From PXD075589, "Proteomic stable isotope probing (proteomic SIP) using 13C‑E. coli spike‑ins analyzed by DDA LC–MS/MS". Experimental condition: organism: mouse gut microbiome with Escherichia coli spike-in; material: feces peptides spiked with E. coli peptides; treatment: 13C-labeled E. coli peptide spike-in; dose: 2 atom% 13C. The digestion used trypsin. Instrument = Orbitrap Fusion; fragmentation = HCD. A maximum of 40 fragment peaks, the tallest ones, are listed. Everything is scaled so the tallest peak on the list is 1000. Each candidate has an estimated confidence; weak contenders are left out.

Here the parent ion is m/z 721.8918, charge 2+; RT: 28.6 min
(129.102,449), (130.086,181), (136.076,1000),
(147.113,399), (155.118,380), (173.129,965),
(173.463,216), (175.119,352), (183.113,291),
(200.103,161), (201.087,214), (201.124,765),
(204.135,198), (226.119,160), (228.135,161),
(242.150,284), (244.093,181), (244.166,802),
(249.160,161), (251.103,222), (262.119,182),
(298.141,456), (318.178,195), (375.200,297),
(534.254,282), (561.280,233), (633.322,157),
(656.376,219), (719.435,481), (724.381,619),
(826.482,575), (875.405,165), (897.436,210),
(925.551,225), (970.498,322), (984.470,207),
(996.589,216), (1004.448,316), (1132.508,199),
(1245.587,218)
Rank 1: FNGQAVGIVANQPK - firm, 99%
Elemental formula: C64H103N19O19 | Precursor error: +0.9 ppm | Matched intensity: 26% | Backbone bonds with an ion: 7 of 13 | Observed mass: 1441.769 Da
Ion assignments:
(129.102,449) [y_1-H2O], (130.086,181) [y_1-NH3], (136.076,1000) [?],
(147.113,399) [y_1], (155.118,380) [?], (173.129,965) [?],
(173.463,216) [?], (175.119,352) [?], (183.113,291) [?],
(200.103,161) [?], (201.087,214) [?], (201.124,765) [?],
(204.135,198) [?], (226.119,160) [?], (228.135,161) [int. AVG],
(242.150,284) [?], (244.093,181) [?], (244.166,802) [y_2],
(249.160,161) [?], (251.103,222) [?], (262.119,182) [b_2],
(298.141,456) [?], (318.178,195) [?], (375.200,297) [?],
(534.254,282) [?], (561.280,233) [?], (633.322,157) [?],
(656.376,219) [y_6], (719.435,481) [?], (724.381,619) [?],
(826.482,575) [y_8], (875.405,165) [?], (897.436,210) [?],
(925.551,225) [y_9], (970.498,322) [?], (984.470,207) [?],
(996.589,216) [y_10], (1004.448,316) [?], (1132.508,199) [?],
(1245.587,218) [?]